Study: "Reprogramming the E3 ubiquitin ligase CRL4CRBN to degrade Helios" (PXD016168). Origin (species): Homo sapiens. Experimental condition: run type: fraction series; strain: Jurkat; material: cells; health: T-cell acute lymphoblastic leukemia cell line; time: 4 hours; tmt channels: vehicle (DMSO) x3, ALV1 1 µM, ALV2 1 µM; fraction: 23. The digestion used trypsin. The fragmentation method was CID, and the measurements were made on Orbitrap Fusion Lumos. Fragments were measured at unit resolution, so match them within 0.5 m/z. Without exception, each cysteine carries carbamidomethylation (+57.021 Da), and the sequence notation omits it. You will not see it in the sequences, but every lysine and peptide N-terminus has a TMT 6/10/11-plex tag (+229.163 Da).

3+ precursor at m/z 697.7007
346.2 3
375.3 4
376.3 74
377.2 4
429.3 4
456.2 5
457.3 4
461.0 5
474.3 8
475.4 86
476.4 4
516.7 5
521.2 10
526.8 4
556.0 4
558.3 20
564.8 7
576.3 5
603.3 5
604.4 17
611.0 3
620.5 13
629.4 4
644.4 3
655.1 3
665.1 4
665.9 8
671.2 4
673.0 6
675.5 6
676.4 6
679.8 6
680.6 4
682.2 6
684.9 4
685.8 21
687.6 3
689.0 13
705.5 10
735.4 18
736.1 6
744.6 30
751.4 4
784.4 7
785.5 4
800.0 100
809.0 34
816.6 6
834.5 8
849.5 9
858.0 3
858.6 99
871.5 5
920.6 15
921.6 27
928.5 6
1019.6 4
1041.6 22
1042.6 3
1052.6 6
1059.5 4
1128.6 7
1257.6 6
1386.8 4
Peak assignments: 376.3 y1 +K, 475.4 y2 +V, 604.4 y3 +Q[Deamidated], 705.5 y4 +T, 834.5 y5 +E, 611.0 y9++, 429.3 b2 +AQ, 558.3 b3 +E, 784.4 b5 +PE, 871.5 b6 +S, 928.5 b7 +G, 1041.6 b8 +L, 521.2 b8++, 1128.6 b9 +S, 564.8 b9++, 1257.6 b10 +E, 629.4 b10++, 1386.8 b11 +E, 744.6 b12++ +T, 809.0 b13++ +Q[Deamidated], 858.6 b14++ +V, 816.6 y5-H2O, 620.5 b10-H2O++, 684.9 b11-H2O++, 735.4 b12-H2O++, 800.0 b13-H2O++, 849.5 b14-H2O++, 377.2 y1 13C, 476.4 y2 13C, 785.5 b5 13C, 1042.6 b8 13C
Call: AQEPESGLSEETQ[Deamidated]VK
Probability correct: 98%
Precursor mass error: +0.9 ppm | Species: Homo sapiens | Precursor neutral mass: 2090.080 Da | Residues the ladder does not order: A1-Q2, P4-E5